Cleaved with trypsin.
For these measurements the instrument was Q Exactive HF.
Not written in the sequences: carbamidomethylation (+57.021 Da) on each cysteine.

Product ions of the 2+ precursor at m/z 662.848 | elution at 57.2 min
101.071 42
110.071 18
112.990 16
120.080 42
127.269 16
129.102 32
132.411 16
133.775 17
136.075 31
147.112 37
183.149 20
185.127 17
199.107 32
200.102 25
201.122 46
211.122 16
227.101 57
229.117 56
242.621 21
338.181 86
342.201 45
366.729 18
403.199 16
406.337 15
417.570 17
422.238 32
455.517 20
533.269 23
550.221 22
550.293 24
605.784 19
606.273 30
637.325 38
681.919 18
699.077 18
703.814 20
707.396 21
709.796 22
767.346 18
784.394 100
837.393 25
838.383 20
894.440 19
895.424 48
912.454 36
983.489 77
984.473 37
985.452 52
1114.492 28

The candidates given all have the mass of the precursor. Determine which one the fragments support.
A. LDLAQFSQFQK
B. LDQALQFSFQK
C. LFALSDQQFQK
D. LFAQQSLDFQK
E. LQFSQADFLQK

The peptide is LDLAQFSQFQK (A). Matched b and y ions per candidate: 9 for A, 4 for B, 3 for C, 2 for D and 1 for E.

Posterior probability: 99%
What each peak is: 147.112 is y_1, 422.238 is y_3, 550.293 is y_4, 637.325 is y_5, 784.394 is y_6, 912.454 is y_7, 983.489 is y_8, 229.117 is b_2, 342.201 is b_3, 129.102 is y_1-H2O, 533.269 is y_4-NH3, 894.440 is y_7-H2O, 895.424 is y_7-NH3, 201.122 is a_2, 185.127 is int LA, 200.102 is int AQ, 101.071 is immonium Q, 120.080 is immonium F